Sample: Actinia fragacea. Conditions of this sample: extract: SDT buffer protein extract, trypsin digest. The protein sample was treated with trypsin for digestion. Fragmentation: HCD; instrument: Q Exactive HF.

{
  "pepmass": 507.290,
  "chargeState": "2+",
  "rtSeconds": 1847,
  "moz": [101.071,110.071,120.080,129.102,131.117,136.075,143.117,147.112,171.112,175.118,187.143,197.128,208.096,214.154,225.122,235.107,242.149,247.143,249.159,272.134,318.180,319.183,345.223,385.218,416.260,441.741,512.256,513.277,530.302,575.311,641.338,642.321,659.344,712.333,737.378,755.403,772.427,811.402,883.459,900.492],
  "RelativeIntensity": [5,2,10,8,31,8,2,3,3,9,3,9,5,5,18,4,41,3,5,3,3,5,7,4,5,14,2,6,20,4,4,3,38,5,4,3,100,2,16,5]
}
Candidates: {"LQIENAGLR": 0.99}
Mods: none
Formula: C43H76N14O14
Share of listed intensity explained: 71%
Bonds covered: 7 of 8
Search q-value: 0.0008
Source protein: GRIP and coiled-coil domain-containing protein 2-like (LOC116301995, A0A6P8IJG5)
Protein positions: 1417-1425
Measured neutral mass: 1012.565 Da
Stretches of unproven order: G7-L8
Matched peaks: 101.071 (imm Q); 143.117 (internal-GL-CO); 171.112 (internal-GL); 175.118 (y1); 214.154 (a2); 225.122 (b2-NH3); 242.149 (b2); 345.223 (y3); 416.260 (y4); 441.741 (y8-H2O++); 513.277 (y5-NH3); 530.302 (y5); 641.338 (y6-H2O); 642.321 (y6-NH3); 659.344 (y6); 755.403 (y7-NH3); 772.427 (y7); 883.459 (y8-NH3); 900.492 (y8)